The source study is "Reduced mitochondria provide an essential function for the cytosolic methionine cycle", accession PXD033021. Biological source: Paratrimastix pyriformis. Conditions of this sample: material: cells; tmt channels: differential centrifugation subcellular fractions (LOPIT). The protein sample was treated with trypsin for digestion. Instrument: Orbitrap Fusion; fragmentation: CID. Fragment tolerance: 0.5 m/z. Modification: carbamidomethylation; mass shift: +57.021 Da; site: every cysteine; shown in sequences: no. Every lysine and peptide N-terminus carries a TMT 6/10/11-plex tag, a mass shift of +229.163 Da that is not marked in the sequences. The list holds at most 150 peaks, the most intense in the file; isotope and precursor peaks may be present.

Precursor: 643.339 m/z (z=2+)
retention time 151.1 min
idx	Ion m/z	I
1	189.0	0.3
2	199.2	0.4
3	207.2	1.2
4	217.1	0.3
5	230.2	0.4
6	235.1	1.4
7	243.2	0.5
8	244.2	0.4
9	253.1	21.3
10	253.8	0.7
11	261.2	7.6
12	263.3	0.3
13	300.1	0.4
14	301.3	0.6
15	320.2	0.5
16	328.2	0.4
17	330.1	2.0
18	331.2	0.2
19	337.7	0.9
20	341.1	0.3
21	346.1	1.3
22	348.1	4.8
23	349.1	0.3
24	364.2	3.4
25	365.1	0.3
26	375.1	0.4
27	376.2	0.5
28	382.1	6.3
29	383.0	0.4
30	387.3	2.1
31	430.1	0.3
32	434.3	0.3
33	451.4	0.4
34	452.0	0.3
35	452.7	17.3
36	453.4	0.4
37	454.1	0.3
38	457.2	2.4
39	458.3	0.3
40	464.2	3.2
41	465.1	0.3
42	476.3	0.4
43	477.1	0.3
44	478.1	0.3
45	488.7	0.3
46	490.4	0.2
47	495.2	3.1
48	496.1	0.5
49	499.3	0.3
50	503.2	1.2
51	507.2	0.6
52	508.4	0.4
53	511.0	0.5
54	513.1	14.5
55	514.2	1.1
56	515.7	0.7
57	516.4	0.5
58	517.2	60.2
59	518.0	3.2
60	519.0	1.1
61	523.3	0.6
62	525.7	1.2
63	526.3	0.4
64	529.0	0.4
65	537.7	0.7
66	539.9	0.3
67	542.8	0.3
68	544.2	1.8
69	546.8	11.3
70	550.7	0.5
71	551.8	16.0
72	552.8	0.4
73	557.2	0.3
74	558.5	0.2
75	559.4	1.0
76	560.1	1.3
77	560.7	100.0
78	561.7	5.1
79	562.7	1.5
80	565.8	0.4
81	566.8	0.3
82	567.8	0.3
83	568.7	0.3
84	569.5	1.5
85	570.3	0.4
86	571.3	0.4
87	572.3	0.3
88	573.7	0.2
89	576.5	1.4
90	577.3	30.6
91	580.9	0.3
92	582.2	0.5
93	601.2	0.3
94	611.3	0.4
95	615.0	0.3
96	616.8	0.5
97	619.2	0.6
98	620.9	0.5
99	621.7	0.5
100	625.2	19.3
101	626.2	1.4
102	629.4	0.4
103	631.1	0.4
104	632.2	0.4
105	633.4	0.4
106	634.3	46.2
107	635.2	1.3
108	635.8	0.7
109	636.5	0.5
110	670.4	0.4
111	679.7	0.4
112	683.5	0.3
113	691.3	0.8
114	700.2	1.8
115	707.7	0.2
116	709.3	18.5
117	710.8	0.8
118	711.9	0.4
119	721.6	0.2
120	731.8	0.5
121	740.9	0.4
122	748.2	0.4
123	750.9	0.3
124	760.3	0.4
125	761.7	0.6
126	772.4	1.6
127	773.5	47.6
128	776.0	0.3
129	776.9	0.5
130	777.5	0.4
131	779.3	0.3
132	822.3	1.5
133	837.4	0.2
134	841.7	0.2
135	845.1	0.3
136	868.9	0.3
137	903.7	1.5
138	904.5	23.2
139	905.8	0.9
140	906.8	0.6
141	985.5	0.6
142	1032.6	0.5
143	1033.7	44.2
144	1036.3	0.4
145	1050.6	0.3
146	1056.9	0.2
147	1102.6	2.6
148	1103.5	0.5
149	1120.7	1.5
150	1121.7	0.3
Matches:
#1 AYLPVMESF (99%)
Modified residues: only the fixed ones
Calculated monoisotopic mass: 1284.6627 Da
Intensity explained: 46%
Bond coverage: 5 of 8
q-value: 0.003
Order not shown by the fragments: A1-Y2, P4-V5, S8-F9
Marked peaks: 253.1: y2; 364.2: y3-H2O; 365.1: y3-H2O iso1; 382.1: y3; 383.0: y3 iso1; 464.2: b2; 465.1: b2 iso1; 495.2: y4-H2O; 496.1: y4-H2O iso1; 513.1: y4; 514.2: y4 iso1; 577.3: b3; 634.3: precursor-H2O²⁺; 709.3: y6; 773.5: b5; 904.5: b6; 1033.7: b7; 1102.6: b8-H2O; 1103.5: b8-H2O iso1